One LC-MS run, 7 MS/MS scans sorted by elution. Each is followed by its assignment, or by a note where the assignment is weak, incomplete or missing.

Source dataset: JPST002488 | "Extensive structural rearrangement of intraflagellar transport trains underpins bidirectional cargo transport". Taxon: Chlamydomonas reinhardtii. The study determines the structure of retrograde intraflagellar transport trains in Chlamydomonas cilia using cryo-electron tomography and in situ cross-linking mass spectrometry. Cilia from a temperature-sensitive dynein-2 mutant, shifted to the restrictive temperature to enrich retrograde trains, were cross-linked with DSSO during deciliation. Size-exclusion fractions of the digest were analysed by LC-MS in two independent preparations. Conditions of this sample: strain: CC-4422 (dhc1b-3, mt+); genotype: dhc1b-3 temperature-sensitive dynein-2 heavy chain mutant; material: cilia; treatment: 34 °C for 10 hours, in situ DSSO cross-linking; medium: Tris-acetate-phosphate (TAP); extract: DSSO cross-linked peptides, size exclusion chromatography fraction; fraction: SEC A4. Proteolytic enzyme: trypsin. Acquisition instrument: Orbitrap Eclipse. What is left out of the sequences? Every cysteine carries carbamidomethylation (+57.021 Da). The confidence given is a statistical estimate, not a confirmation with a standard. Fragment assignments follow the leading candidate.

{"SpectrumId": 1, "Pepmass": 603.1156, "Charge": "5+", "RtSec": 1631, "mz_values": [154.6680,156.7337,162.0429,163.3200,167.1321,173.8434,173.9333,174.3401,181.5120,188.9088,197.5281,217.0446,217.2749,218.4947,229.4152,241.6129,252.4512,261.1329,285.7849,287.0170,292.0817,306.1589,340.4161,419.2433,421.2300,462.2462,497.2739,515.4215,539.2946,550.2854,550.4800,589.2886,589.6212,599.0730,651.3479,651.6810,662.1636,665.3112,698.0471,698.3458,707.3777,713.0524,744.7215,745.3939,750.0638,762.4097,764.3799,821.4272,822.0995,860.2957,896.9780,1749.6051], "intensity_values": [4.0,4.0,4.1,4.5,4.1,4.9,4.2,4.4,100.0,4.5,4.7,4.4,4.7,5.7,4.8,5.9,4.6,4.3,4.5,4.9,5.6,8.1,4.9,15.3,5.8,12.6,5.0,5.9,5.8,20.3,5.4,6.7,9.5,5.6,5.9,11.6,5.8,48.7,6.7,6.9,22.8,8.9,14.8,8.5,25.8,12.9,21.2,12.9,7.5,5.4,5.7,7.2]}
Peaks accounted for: y5 (665.31); b21+++ (750.06); b20+++ (707.38); y6 (764.38); y4 (550.29); y3 (419.24); b14++ (762.41); b23+++ (821.43); b18+++ isotope (651.68); y2 (306.16); b18+++ (651.35)
Proposed peptide: VGLKPPPAKYDLEDWKGGPAQVDMLMR (90%)
Modifications: none
Chemical formula: C136H215N35O38S2
Theoretical neutral mass: 3010.5409 Da
Share of listed intensity explained: 38%
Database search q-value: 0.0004
Species: Chlamydomonas reinhardtii
Precursor neutral mass: 3010.542 Da

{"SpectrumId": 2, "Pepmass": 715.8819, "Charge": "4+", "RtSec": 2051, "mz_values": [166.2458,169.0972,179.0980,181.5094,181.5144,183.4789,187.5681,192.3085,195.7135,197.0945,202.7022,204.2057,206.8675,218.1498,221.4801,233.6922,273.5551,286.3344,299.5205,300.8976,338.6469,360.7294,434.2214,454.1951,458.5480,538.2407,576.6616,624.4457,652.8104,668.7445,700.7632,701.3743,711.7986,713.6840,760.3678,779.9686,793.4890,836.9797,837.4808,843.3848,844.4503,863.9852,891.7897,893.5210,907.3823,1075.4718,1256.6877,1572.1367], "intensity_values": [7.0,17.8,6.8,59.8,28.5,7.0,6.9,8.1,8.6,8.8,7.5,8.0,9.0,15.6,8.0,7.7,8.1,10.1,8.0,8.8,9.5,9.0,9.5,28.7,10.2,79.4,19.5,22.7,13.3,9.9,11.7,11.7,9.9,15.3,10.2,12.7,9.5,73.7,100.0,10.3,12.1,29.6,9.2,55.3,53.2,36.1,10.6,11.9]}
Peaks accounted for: b15++ isotope (837.48); y10++ (538.24); b15++ (836.98); b16++ (893.52); y8 (907.38); y10 (1075.47); y8++ (454.20); b6 (624.45); y2 (218.15); y8-CH4SO (843.38); y4 (434.22)
Proposed peptide: KLVVAIKEIIGTYEDIPAPDM[Oxidation]NTDAK (60%) or anything else (40%)
Precursor neutral mass: 2859.498 Da

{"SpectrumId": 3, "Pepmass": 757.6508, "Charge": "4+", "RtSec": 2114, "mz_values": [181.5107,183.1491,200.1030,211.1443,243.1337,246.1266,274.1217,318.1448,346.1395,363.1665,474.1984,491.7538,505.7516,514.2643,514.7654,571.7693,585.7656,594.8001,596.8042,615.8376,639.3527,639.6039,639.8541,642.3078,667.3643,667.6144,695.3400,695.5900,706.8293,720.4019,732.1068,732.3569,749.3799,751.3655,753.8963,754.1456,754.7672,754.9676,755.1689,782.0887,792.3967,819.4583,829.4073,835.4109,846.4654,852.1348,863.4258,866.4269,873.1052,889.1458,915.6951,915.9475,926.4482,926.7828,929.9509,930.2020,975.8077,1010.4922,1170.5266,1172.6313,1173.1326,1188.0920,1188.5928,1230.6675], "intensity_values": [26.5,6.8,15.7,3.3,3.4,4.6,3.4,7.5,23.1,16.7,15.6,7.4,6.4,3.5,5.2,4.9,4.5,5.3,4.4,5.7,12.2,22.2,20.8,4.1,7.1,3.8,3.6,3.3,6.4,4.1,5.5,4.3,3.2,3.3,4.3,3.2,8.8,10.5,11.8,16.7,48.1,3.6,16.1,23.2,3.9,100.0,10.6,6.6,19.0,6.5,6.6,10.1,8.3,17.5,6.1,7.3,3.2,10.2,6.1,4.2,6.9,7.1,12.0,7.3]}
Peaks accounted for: y23+++ (852.13); b15++ (835.41); b3 (346.14); int. YAQ (363.17); y21+++ (782.09); b4 (474.20); a3 (318.14); y11 (1230.67); y21++ isotope (1173.13); y11++ (615.84); y21++ (1172.63)
Proposed peptide: [Gln->pyro-Glu]-QYAQPIADCLVKEVAKPSKDSLTEVVR (60%) or anything else (40%)
Precursor neutral mass: 3026.574 Da

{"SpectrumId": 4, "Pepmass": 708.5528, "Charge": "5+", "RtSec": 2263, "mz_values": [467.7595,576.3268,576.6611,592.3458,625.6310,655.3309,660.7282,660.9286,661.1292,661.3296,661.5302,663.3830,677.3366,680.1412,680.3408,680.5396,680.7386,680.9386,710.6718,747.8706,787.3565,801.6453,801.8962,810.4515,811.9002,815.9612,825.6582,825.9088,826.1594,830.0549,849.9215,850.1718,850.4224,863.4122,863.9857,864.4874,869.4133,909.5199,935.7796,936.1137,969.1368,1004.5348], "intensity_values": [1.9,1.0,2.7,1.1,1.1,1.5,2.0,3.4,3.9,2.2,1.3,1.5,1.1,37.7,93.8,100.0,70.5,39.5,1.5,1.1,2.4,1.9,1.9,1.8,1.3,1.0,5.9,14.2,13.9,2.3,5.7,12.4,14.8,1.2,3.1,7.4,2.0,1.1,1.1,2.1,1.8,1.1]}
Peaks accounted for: y31^5 2nd isotope (680.54); y31^5 isotope (680.34); y31^5 3rd isotope (680.74); y31^5 (680.14); y30^5 2nd isotope (661.13); y30^5 isotope (660.93); y20+++ (787.36); y21+++ (830.05); y30^5 3rd isotope (661.33); y24+++ isotope (936.11); y30^5 (660.73); y14++ (869.41); y7++ (467.76); y18+++ (710.67); y10++ (655.33); y13++ (811.90); y12++ (747.87); y24+++ (935.78); y15+++ (625.63)
Proposed peptide: AAPPGAAVVAFVKDDSPAHDQGQPYDVFDELRR (90%)
Modifications: none
Chemical formula: C157H236N44O50
Theoretical neutral mass: 3537.7277 Da
Share of listed intensity explained: 71%
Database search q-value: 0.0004
Species: Chlamydomonas reinhardtii
Precursor neutral mass: 3537.728 Da

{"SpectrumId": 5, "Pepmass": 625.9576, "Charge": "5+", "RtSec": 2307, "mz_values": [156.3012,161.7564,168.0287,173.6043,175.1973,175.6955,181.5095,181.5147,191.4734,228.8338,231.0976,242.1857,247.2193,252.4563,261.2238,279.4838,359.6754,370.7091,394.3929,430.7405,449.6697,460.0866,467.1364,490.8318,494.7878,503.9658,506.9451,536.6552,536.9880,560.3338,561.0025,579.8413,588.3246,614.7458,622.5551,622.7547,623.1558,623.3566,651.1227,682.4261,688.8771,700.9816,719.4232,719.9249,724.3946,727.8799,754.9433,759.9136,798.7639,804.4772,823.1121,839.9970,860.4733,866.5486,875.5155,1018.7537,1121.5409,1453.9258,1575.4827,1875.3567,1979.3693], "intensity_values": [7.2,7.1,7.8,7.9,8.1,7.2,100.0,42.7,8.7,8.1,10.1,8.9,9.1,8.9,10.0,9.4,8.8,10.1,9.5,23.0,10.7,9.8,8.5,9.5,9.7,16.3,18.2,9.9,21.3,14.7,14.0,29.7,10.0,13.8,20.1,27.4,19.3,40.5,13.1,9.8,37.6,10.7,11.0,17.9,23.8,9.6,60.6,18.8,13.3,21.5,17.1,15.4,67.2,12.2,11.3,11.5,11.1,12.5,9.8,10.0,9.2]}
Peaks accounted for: y8 (860.47); b16++ (754.94); y12++ (623.36); y13++ (688.88); y11++ (579.84); precursor-NH3^5 isotope (622.75); y14++ (724.39); y8++ (430.74); b17++ (804.48); precursor-NH3^5 (622.56); y15++ (759.91); y15+++ (506.95); b15++ isotope (719.92); b18++ (840.00); b18+++ (560.33); b9 (866.55); b19++ (875.52); b15++ (719.42); b17+++ (536.66); b7 (682.43); y9++ (494.79); b2 (242.19)
Proposed peptide: KLGAQIAALKDTVGAAVAAMSAVKPPPHVSAR (90%)
Modifications: none
Chemical formula: C138H237N41O39S
Theoretical neutral mass: 3124.7543 Da
Share of listed intensity explained: 48%
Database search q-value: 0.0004
Species: Chlamydomonas reinhardtii
Precursor neutral mass: 3124.752 Da

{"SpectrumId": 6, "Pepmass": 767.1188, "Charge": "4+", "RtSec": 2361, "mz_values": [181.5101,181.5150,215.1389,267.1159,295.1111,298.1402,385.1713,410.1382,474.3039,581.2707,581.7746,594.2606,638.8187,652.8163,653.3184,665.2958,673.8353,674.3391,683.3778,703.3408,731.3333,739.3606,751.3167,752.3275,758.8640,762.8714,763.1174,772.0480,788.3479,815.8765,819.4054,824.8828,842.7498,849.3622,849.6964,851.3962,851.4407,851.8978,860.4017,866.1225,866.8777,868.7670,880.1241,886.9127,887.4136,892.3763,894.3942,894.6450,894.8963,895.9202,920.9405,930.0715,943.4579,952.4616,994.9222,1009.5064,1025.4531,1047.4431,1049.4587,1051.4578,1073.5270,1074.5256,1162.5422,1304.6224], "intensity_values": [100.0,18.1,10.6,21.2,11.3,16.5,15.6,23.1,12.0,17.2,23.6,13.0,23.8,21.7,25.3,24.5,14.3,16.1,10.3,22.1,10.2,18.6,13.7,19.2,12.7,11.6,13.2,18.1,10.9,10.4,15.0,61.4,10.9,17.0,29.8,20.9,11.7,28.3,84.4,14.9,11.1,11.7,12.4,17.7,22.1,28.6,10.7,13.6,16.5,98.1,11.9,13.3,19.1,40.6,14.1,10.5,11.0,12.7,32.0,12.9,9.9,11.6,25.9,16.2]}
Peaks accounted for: y17++ (895.92); y16++ (860.40); y15++ (824.88); y18++ (952.46); b10 (1049.46); y16-H2O++ isotope (851.90); b11 (1162.54); y11++ isotope (653.32); b6 (665.30); b3 (410.14); y12++ (703.34); y17-NH3++ (887.41); y11++ (652.82); a2 (267.12); y16-H2O++ (851.40); b7 (752.33); y18-H2O++ (943.46); y22+++ (772.05); y17-H2O++ (886.91); int. PAE (298.14); y11 (1304.62); int. SPAE (385.17); b5 (594.26); y4 (474.30); b2 (295.11); y15-H2O++ (815.88); y20++ (1073.53)
Proposed peptide: MYDLAASPAEILAADGATPTKDNCDSVIR (99%)
Modifications: only the fixed ones
Chemical formula: C129H209N35O47S2
Theoretical neutral mass: 3064.4482 Da
Share of listed intensity explained: 54%
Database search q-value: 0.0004
Precursor neutral mass: 3064.446 Da

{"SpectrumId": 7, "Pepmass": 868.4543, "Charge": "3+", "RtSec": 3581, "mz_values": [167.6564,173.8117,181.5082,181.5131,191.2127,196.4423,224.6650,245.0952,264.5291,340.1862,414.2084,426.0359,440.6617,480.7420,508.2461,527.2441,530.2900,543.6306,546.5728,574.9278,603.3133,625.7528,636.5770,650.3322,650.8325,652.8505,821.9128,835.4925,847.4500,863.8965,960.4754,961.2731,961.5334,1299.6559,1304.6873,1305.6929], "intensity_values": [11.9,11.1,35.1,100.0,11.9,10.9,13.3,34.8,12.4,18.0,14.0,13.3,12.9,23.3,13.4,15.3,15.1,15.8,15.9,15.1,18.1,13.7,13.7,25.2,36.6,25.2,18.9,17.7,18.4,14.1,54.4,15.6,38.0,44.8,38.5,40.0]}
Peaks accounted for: y9 (960.48); y12 (1299.66); b12 isotope (1305.69); b12 (1304.69); b9 (961.53); y12++ isotope (650.83); b12++ (652.85); y12++ (650.33); y9++ (480.74); y15++ (821.91); b11++ (603.31); int. PEL (340.19)
Proposed peptide: KGDAVTIYLPM[Oxidation]VPELPAAMLACAR (60%) or anything else (40%)
Precursor neutral mass: 2602.341 Da